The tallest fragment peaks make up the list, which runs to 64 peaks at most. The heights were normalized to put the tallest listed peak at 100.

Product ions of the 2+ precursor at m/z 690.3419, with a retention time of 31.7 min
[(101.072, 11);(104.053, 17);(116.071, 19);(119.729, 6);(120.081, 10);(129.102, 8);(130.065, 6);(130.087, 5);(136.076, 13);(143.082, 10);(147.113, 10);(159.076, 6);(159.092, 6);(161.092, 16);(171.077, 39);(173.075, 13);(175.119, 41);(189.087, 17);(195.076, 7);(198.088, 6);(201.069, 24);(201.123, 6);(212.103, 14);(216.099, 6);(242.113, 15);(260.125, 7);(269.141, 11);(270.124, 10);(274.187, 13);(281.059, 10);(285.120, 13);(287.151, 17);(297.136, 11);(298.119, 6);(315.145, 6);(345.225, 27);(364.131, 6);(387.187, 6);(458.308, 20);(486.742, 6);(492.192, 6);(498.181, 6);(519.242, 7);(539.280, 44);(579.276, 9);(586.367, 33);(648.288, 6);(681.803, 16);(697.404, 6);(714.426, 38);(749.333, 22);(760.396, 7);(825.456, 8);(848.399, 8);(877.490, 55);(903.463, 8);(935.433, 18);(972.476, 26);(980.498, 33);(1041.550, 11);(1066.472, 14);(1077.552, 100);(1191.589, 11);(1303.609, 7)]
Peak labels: 175.119 (y1 +R), 274.187 (y2 +V), 345.225 (y3 +A), 458.308 (y4 +L), 586.367 (y5 +Q), 714.426 (y6 +Q), 877.490 (y7 +Y), 980.498 (y8 +C), 1077.552 (y9 +P), 539.280 (y9(2+)), 1191.589 (y10 +N), 189.087 (b2 +ST), 697.404 (y6-17), 171.077 (b2-18), 285.120 (b3-18), 161.092 (a2), 173.075 (int PC-28), 198.088 (int TN-18), 201.069 (int PC), 212.103 (int NP), 216.099 (int TN), 364.131 (int PCY), 492.192 (int PCYQ), 101.072 (Q immonium), 136.076 (Y immonium)
Match: STNPCYQQLAVR
Confidence in the match: 99%
Mods: none
Chemical formula: C58H94N18O19S
Calculated monoisotopic mass: 1378.6663 Da
Bond coverage: 10 of 11
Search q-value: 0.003
Measured neutral mass: 1378.669 Da

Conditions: The protein sample was treated with trypsin for digestion. Dissociation method: HCD.